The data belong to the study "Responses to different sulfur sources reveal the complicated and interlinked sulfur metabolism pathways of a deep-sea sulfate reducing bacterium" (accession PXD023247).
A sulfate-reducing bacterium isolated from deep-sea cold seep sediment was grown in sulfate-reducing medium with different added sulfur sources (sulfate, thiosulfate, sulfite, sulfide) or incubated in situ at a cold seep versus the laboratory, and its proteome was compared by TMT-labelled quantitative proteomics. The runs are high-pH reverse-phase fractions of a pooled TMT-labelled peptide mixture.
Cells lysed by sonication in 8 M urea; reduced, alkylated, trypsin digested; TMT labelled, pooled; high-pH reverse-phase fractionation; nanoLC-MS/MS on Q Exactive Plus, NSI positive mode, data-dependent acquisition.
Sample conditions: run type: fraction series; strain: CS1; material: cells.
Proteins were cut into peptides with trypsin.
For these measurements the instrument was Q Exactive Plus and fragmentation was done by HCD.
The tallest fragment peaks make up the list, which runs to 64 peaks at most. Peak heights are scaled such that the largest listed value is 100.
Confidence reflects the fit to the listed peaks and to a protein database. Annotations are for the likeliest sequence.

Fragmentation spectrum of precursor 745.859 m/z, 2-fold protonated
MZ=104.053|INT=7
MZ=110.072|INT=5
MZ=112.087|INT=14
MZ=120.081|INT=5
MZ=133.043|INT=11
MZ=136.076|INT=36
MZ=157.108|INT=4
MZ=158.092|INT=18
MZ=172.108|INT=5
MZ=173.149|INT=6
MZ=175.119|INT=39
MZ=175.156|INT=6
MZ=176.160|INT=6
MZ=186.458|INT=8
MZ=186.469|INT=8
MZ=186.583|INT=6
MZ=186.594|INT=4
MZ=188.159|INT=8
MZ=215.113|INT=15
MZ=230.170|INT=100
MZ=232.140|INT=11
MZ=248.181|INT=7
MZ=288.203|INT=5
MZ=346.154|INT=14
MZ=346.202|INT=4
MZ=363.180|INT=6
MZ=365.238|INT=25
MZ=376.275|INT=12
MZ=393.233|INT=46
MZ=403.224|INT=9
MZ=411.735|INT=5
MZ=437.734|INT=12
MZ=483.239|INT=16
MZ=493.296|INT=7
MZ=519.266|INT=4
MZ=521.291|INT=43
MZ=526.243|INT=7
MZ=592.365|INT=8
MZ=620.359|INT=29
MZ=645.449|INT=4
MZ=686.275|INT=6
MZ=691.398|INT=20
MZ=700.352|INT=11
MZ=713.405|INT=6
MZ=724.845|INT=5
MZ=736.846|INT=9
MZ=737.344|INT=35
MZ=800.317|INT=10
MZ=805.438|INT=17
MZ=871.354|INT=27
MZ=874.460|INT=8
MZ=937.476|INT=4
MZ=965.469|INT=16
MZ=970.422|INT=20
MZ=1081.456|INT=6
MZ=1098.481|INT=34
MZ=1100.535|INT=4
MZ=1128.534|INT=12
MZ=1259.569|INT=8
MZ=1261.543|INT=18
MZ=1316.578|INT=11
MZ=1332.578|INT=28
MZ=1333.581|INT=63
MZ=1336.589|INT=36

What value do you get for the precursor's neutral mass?
1489.703 Da; that is (m/z − 1.00728) times 2.

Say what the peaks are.
230.170 (intact tag); 393.233 (b1); 521.291 (b2); 175.119 (y1); 136.076 (immonium Y); 737.344 (precursor-NH3++); 1098.481 (y9); 620.359 (b3); 871.354 (y7); 365.238 (a1); 970.422 (y8); 691.398 (b4); 158.092 (y1-NH3); 805.438 (b5); 965.469 (b6); 215.113 (y2-NH3); 346.154 (y3-NH3); 112.087 (immonium R-NH3); 1128.534 (b7); 232.140 (y2); 133.043 (immonium C(cam)); 800.317 (y6); 736.846 (precursor-H2O++); 592.365 (a3); 1259.569 (b8); 493.296 (a2); 526.243 (y4); 104.053 (immonium M); 1081.456 (y9-NH3); 686.275 (y5); 363.180 (y3); 157.108 (y1-H2O); 1100.535 (a7); 937.476 (a6)

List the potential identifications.
[+229.1629]-YQVANC[+57.0215]YMGR
ID confidence: 99%

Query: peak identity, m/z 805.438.
m/z 805.438 is identified as b5, representing the first 5 residues (YQVAN), charge 1+.

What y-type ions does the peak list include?
y1, y2, y3, y4, y5, y6, y7, y8 and y9.

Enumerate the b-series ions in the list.
b1, b2, b3, b4, b5, b6, b7 and b8.